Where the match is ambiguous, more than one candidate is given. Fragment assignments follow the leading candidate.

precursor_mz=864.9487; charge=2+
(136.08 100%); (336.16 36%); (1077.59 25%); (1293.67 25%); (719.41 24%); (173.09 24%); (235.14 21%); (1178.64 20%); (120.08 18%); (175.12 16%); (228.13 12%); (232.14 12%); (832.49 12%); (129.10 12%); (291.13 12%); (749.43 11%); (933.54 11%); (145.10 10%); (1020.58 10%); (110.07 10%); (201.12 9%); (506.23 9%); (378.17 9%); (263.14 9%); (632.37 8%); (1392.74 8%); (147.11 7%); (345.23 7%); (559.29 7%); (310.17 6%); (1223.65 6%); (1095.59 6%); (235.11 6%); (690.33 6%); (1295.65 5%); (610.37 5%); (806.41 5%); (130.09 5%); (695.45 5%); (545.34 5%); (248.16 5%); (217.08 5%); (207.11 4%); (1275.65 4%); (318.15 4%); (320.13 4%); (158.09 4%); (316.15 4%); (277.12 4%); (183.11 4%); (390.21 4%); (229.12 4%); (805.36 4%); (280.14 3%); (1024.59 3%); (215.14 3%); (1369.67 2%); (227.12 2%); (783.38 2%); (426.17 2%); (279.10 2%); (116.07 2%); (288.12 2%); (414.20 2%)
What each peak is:
ion	m/z
Imm-Y	136.08
a(2)+	145.10
y(1)-NH3+	158.09
b(2)+	173.09
y(1)+	175.12
internal IS-H2O	183.11
internal IS	201.12
internal AY-CO	207.11
internal TI	215.14
internal DT	217.08
y(2)+	232.14
internal AY	235.11
internal YV-CO	235.14
internal YV	263.14
internal VDT	316.15
b(3)-H2O+	318.15
b(3)+	336.16
y(3)+	345.23
internal YVD	378.17
y(5)+	545.34
y(6)+	632.37
y(7)+	719.41
y(8)+	832.49
y(9)+	933.54
y(10)+	1020.58
y(11)+	1077.59
y(12)+	1178.64
y(13)-H2O+	1275.65
y(13)+	1293.67
y(14)+	1392.74
Proposed peptide: TAYVDTGSTISSSIIGR picked at isotope +1 [90%]
Mods: none
Molecular formula: C73H122N20O28
Theoretical neutral mass: 1726.8737 Da
Precursor neutral mass: 1727.883 Da (M+1 peak)
Residues whose order the peaks leave open: T1-A2, S13-I14

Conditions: The sample under study is from Neurospora crassa. The peptides come from proteins digested with trypsin. Spectra were acquired on Q Exactive.